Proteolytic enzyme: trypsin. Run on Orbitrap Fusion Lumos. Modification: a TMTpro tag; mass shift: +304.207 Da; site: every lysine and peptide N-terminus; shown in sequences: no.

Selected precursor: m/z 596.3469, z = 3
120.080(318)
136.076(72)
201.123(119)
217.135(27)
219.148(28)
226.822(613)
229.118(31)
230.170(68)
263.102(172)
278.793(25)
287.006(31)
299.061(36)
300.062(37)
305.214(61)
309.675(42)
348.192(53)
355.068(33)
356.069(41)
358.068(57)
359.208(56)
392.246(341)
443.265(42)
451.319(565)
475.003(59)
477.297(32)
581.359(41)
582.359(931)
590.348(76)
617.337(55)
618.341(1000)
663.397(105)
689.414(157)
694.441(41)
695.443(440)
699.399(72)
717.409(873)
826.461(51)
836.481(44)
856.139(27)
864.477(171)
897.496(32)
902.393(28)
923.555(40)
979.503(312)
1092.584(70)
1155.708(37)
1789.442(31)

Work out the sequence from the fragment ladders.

The precursor's neutral mass is 1786.019 Da, given m/z 596.3469 and charge 3+.

We read the y series from the C-terminus, starting from water plus a proton (19.018):
y1 451.319: +432.301 = K(+304.21)
y2 582.359: +131.040 = M
y3 695.443: +113.084 = L/I
y5 923.555: +228.112 = a mass that would fit D + L/I, or E + V, or M + P
Delta (MH+ - last y): 863.47 = residues left unassigned

b ions read from the N-terminal end; the starting point is a proton (1.007):
b1 392.246: +391.239 = S with the terminal +304.21
b3 618.341: +226.095 = a mass that would fit E + P
b4 717.409: +99.068 = V
b5 864.477: +147.068 = F
b6 979.503: +115.026 = maybe D
b7 1092.584: +113.081 = L/I
Subtract the last b ion from the whole peptide (MH+, less water): 676.43 = residues left unassigned

Combined: S{226.095}VF{115.026}LLMK. These steps give only the mass of each gap. Each L may be isoleucine.

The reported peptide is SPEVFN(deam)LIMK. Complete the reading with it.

226.095 = PE (calculated 226.095)
115.026 = N(deam) (calculated 115.027)
Total: 1786.020 Da calculated, 1786.019 Da from the precursor.

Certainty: confident
Labelled peaks: imm F (120.080); internal EV-CO (201.123); internal EV (229.118); internal FN(deam) (263.102); whole tag (305.214); b1 (392.246); y1 (451.319); y2 (582.359); precursor-H2O+++ (590.348); b3 (618.341); a4 (689.414); y3 (695.443); b4-H2O (699.399); b4 (717.409); a5 (836.481); b5 (864.477); y5 (923.555); b6 (979.503); b7 (1092.584)